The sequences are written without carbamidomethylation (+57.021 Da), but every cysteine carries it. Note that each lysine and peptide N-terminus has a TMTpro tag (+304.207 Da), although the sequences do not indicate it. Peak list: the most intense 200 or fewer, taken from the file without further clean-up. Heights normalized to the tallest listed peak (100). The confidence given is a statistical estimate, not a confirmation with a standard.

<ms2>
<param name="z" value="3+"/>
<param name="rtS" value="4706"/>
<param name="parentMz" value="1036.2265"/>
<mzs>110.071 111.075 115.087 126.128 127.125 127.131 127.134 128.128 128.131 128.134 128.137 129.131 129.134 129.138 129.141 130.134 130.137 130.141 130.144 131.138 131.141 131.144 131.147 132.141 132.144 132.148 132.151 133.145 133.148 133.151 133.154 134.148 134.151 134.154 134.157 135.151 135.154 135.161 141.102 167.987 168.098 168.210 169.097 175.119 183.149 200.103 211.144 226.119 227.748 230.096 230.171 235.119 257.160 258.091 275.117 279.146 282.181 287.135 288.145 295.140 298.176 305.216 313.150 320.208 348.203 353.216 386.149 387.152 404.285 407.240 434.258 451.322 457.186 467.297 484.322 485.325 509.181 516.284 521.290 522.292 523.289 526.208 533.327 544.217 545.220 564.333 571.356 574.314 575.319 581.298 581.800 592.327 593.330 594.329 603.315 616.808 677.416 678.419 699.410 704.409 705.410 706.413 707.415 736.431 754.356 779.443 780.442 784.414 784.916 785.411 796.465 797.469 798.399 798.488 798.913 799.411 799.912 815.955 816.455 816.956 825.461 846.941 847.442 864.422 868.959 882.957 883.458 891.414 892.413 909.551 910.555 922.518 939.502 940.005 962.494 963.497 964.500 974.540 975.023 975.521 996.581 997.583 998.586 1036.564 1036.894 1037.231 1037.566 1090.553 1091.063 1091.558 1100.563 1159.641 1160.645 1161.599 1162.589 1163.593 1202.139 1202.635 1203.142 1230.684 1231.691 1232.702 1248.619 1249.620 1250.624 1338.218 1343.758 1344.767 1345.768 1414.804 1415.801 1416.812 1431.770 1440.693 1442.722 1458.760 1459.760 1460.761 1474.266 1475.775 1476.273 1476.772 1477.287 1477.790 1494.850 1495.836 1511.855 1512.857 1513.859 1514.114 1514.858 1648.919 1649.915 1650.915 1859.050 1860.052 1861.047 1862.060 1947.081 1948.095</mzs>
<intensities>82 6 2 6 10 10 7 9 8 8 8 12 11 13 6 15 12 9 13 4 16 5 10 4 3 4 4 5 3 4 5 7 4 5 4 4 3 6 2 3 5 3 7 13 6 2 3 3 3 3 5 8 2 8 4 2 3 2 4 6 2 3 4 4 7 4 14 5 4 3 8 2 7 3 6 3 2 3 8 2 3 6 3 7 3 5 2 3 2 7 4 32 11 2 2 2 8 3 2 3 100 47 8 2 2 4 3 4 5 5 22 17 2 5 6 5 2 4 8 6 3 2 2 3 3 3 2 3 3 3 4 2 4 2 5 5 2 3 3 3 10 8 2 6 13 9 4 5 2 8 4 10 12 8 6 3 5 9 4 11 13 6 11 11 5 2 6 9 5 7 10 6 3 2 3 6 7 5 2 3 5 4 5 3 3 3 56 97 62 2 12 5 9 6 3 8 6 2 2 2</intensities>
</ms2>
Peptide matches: {"ESALPCQASPLHPALAYSLPQSPIVR": "99%"}
Chemical formula: C133[13C]7H225N35[15N]2O40S
Calculated mass: 3105.6606 Da
Backbone bonds with an ion: 21 of 25
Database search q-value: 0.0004
Source protein: Glycosylated lysosomal membrane protein (GLMP, Q8WWB7)
Organism: Homo sapiens
Observed mass: 3105.658 Da
Stretches of unproven order: P5-C6, P10-L11, P23-V25
Fragment ions:
y1+ +R: 175.119
y4+ +PIV: 484.322
y5+ +S: 571.356
y6+ +Q: 699.410
y7+ +P: 796.465
y8+ +L: 909.551
y9+ +S: 996.581
y10+ +Y: 1159.641
y11+ +A: 1230.684
y12+ +L: 1343.758
y13+ +A: 1414.804
y14+ +P: 1511.855
y15+ +H: 1648.919
y17+ +PL: 1859.050
b1+ +E: 434.258
b2+ +S: 521.290
b3+ +A: 592.327
b4+ +L: 705.410
b6+ +PC: 962.494
b7+ +Q: 1090.553
b8+ +A: 1161.599
b9+ +S: 1248.619
b11+ +PL: 1458.760
b13++ +HP: 846.941
y2-NH3+: 257.160
y4-NH3+: 467.297
y7-NH3+: 779.443
y15-H2O++: 815.955
y15-NH3++: 816.455
b3-H2O+: 574.314
a3+: 564.333
a4+: 677.416
internal PA-CO: 141.102
internal PA: 169.097
internal LP-CO: 183.149
internal QA: 200.103
internal LP: 211.144
internal PQ: 226.119
internal PC-CO: 230.096
internal HP: 235.119
internal PC: 258.091
internal ALP: 282.181
internal QAS: 287.135
internal PQS-H2O: 295.140
internal SPL: 298.176
internal PQS: 313.150
internal PLH: 348.203
internal PALA: 353.216
internal PCQ: 386.149
internal PCQA: 457.186
internal PALAY: 516.284
internal PQSPI: 523.289
internal PCQAS: 544.217
internal PALAYS: 603.315
immonium H: 110.071
tag ion: 305.216
tag reporter: 126.128
tag reporter: 127.125
tag reporter: 127.131
tag reporter: 127.134
tag reporter: 128.128
tag reporter: 128.131
tag reporter: 128.134
tag reporter: 128.137
tag reporter: 129.131
tag reporter: 129.134
tag reporter: 129.138
tag reporter: 129.141
tag reporter: 130.134
tag reporter: 130.137
tag reporter: 130.141
tag reporter: 130.144
tag reporter: 131.138
tag reporter: 131.141
tag reporter: 131.144
tag reporter: 131.147
tag reporter: 132.141
tag reporter: 132.144
tag reporter: 132.148
tag reporter: 132.151
tag reporter: 133.145
tag reporter: 133.148
tag reporter: 133.151
tag reporter: 133.154
tag reporter: 134.148
tag reporter: 134.151
tag reporter: 134.154
tag reporter: 134.157
tag reporter: 135.151
tag reporter: 135.154
tag reporter: 135.161
immonium H isotope: 111.075
internal PCQ isotope: 387.152
y4+ isotope: 485.325
b2+ isotope: 522.292
internal PCQAS isotope: 545.220
b3-H2O+ isotope: 575.319
b3+ isotope: 593.330
b3+ 2nd isotope: 594.329
a4+ isotope: 678.419
b4+ isotope: 706.413
b4+ 2nd isotope: 707.415
y7-NH3+ isotope: 780.442
y7+ isotope: 797.469
y15-NH3++ isotope: 816.956
b13++ isotope: 847.442
b6+ isotope: 963.497
b6+ 2nd isotope: 964.500
y9+ isotope: 997.583
y9+ 2nd isotope: 998.586
y10+ isotope: 1160.645
y11+ isotope: 1231.691
y11+ 2nd isotope: 1232.702
b9+ isotope: 1249.620
b9+ 2nd isotope: 1250.624
y12+ isotope: 1344.767
y12+ 2nd isotope: 1345.768
y13+ isotope: 1415.801
y13+ 2nd isotope: 1416.812
b11+ isotope: 1459.760
b11+ 2nd isotope: 1460.761
y14+ isotope: 1512.857
y14+ 2nd isotope: 1513.859
y14+ 3rd isotope: 1514.858
y15+ isotope: 1649.915
y15+ 2nd isotope: 1650.915

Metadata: Source species: Homo sapiens. Sample conditions: material: cells. Enzyme: trypsin. MS2 fragmentation method: HCD.